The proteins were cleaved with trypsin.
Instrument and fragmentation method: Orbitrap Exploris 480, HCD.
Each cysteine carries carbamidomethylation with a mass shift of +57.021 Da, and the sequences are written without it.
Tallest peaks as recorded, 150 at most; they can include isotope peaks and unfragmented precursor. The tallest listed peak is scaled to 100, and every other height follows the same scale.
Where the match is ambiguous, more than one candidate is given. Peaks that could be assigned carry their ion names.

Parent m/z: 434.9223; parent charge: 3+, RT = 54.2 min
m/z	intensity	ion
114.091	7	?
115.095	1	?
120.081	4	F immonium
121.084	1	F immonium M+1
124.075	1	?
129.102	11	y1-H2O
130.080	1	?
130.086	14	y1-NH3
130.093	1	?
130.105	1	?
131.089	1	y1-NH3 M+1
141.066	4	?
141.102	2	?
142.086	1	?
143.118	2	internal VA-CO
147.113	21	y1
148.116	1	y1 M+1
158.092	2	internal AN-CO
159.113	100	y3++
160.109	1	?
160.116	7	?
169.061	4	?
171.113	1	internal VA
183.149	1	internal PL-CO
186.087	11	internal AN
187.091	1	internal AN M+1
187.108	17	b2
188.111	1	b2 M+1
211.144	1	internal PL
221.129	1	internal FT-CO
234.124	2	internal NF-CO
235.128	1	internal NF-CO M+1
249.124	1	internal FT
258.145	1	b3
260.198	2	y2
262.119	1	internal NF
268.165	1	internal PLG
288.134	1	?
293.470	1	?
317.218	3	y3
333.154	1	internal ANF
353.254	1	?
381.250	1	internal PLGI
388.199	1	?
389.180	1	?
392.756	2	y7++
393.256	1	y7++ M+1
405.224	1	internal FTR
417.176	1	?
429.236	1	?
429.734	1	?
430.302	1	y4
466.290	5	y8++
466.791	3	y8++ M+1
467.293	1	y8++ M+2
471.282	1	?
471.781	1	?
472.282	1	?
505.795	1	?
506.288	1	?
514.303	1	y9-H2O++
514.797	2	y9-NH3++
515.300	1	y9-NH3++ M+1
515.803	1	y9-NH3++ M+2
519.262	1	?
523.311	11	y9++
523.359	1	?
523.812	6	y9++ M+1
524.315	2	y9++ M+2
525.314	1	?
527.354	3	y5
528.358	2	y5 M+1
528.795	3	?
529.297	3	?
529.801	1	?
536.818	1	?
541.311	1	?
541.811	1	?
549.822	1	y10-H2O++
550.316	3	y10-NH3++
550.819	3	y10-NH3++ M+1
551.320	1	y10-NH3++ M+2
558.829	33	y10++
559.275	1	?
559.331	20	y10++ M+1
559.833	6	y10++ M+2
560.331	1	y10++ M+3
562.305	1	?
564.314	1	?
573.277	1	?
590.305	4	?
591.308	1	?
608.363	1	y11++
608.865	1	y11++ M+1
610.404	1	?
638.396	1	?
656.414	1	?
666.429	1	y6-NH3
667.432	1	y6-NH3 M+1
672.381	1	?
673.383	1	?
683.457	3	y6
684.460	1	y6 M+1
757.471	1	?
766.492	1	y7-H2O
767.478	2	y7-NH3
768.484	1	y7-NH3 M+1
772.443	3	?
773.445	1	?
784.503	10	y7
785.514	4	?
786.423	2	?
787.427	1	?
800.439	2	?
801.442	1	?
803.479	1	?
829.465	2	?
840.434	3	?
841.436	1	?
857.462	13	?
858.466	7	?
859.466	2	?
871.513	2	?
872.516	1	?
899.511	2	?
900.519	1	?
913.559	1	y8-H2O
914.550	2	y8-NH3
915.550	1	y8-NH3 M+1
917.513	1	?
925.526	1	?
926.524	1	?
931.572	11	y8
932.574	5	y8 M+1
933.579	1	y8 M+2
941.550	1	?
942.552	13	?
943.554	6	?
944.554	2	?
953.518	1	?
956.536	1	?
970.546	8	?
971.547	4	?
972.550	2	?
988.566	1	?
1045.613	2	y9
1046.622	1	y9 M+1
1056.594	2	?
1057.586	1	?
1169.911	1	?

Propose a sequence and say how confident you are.
* SVANFTRPLGIK [very high]

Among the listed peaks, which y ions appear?
y1, y2, y3, y4, y5, y6, y7, y8, y9, y10 and y11.

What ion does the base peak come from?
The signal at m/z 159.113 is annotated y3++: the last 3 residues (GIK), charge 2+.

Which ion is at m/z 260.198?
Identity of m/z 260.198: y2 - the last 2 residues (IK), charge 1+.